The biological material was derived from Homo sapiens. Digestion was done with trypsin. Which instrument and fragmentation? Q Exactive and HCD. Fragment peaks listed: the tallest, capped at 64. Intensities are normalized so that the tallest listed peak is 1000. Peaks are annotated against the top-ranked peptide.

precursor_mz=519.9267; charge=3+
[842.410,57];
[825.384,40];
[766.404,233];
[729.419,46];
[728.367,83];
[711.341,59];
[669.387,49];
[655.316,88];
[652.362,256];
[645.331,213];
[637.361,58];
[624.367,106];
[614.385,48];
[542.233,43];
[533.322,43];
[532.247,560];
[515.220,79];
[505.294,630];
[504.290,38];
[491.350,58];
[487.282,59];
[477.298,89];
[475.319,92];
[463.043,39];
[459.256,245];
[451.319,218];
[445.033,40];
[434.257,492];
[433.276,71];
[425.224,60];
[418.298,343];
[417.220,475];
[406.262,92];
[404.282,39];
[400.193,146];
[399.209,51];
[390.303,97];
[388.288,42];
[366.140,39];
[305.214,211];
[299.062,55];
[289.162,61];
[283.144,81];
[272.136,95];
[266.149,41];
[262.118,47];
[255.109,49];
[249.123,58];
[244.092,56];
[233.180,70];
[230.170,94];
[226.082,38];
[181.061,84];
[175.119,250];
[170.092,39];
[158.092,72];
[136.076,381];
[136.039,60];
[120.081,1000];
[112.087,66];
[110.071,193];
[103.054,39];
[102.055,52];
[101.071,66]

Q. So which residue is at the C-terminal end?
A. R, that is, arginine.

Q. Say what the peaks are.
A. 175.119 = y1, 289.162 = y2, 417.220 = y3, 532.247 = y4, 645.331 = y5, 434.257 = b1, 505.294 = b2, 652.362 = b3, 766.404 = b4, 158.092 = y1-NH3, 272.136 = y2-NH3, 399.209 = y3-H2O, 400.193 = y3-NH3, 515.220 = y4-NH3, 728.367 = y6-CH4SO, 842.410 = y7-CH4SO, 487.282 = b2-H2O, 406.262 = a1, 477.298 = a2, 624.367 = a3, 244.092 = internal DQ, 262.118 = internal FN, 101.071 = immonium Q, 102.055 = immonium E, 112.087 = immonium R-NH3, 120.081 = immonium F, 305.214 = tag ion

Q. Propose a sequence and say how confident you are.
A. (tmtpro)-EAFNM(ox)IDQNR, 99%

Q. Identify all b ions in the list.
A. b1, b2, b3 and b4.

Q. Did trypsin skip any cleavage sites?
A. No missed sites.

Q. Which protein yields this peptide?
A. Myosin regulatory light polypeptide 9 (MYL9, P24844), residues 36 to 45; number of other genes with the same peptide: 2.